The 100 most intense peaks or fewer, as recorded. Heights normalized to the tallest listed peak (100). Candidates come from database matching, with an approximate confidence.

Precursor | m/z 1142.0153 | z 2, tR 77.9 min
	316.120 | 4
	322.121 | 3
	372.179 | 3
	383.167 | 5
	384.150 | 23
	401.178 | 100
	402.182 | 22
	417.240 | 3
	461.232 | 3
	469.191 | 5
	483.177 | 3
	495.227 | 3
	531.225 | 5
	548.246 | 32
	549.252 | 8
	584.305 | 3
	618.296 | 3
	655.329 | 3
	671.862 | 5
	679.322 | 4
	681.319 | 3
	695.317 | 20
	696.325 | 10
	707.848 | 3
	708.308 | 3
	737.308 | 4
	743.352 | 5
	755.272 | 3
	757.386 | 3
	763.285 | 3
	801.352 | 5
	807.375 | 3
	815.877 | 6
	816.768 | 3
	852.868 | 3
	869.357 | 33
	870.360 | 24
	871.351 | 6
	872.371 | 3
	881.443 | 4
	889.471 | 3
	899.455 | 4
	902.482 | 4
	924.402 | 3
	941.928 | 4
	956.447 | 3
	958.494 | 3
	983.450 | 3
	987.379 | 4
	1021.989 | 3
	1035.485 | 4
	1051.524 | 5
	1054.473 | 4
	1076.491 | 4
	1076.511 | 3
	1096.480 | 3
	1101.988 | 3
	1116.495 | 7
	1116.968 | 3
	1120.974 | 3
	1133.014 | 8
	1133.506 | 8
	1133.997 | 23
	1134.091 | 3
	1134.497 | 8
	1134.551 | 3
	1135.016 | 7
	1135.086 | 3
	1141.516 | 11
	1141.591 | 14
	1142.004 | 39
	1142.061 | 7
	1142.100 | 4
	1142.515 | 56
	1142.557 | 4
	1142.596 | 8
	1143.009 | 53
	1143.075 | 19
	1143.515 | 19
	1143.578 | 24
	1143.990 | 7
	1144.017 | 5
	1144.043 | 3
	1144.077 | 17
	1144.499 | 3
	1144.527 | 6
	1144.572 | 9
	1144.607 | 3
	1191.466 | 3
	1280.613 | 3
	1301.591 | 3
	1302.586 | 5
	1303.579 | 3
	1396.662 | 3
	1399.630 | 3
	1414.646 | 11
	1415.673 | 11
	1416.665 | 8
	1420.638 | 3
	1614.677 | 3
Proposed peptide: QTFTGHESDINAIC[Propionamide]FFPNGN
Confidence in the match: 90%
Modifications: propionamide on C14; Formula: C100H143N27O33S; Explained intensity: 59%; Bond coverage: 8 of 19; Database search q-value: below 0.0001; Protein: Guanine nucleotide-binding protein G(I)/G(S)/G(T) subunit beta-1 (GNB1, P62873); Residues: 220-239; Termini: one end was not made by the enzyme
Assignments: 401.178 -> y4, 1142.515 -> precursor^2 iso1, 1143.009 -> precursor^2 iso2, 1142.004 -> precursor^2, 869.357 -> y7, 548.246 -> y5, 870.360 -> y7 iso1, 384.150 -> y4-NH3, 402.182 -> y4 iso1, 695.317 -> y6, 1143.515 -> precursor^2 iso3, 1414.646 -> b13, 696.325 -> y6 iso1, 1133.506 -> precursor-H2O^2 iso1, 549.252 -> y5 iso1, 1133.014 -> precursor-H2O^2, 1116.495 -> b10, 871.351 -> b8-NH3, 531.225 -> y5-NH3, 469.191 -> internal C[Propionamide]FF, 801.352 -> b7, 1302.586 -> b12 iso1, 383.167 -> y4-H2O, 941.928 -> b16^2, 1303.579 -> b12 iso2, 1280.613 -> y11, 1301.591 -> b12, 1396.662 -> b13-H2O, 322.121 -> internal C[Propionamide]F

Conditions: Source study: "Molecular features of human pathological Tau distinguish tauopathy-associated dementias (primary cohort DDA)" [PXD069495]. The sample was sourced from Homo sapiens. Experimental condition: material: cerebral cortex; clinical group: chronic traumatic encephalopathy; extract: sarkosyl-insoluble fraction. Cleavage enzyme: trypsin. Acquired on timsTOF Pro.